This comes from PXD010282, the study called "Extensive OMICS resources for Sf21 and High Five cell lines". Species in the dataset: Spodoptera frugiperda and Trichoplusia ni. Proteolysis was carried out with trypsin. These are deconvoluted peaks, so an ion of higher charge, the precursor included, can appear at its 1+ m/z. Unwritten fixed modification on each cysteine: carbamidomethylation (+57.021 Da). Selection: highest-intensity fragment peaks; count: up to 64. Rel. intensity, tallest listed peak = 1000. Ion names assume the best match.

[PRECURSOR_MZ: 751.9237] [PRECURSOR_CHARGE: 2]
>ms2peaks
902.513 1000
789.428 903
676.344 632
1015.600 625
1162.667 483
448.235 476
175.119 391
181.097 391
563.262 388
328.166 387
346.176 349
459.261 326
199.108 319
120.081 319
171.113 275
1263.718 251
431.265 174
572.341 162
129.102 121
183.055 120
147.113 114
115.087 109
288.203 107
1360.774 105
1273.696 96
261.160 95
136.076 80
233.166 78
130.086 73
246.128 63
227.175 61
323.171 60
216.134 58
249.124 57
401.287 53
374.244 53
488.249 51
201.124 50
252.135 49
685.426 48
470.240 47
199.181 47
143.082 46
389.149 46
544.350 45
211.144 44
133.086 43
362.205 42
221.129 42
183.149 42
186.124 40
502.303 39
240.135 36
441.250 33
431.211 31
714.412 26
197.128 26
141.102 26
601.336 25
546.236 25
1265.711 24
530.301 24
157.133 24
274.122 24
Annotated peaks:
- y1 +R, 175.119
- y2 +I, 288.203
- y3 +C, 448.235
- y4 +D, 563.262
- y5 +L, 676.344
- y6 +L, 789.428
- y7 +L, 902.513
- y8 +L, 1015.600
- y9 +F, 1162.667
- y10 +T, 1263.718
- y11 +P, 1360.774
- b2 +AA, 143.082
- b3 +P, 240.135
- b5 +TF, 488.249
- b6 +L, 601.336
- b7 +L, 714.412
- y3-NH3, 431.211
- y4-NH3, 546.236
- b4-H2O, 323.171
- b5-H2O, 470.240
- a2, 115.087
- int. PT-CO, 171.113
- int. PT-H2O, 181.097
- int. PT, 199.108
- int. LL-CO, 199.181
- int. TF-CO, 221.129
- int. LL, 227.175
- int. FL-CO, 233.166
- int. CI-CO, 246.128
- int. TF, 249.124
- int. FL, 261.160
- int. CI, 274.122
- int. PTF-H2O, 328.166
- int. PTF, 346.176
- int. TFL, 362.205
- int. FLL, 374.244
- int. LDC, 389.149
- int. PTFL, 459.261
- int. PTFLL, 572.341
- int. PTFLLL, 685.426
- F immonium, 120.081
Interpretation: AAPTFLLLLDCIR (confident)
Chemical formula: C69H115N17O18S; Theoretical neutral mass: 1501.8327 Da; Intensity explained: 87%; Bonds covered: 11 of 12; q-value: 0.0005; Protein's organism: Spodoptera frugiperda; Neutral mass: 1501.833 Da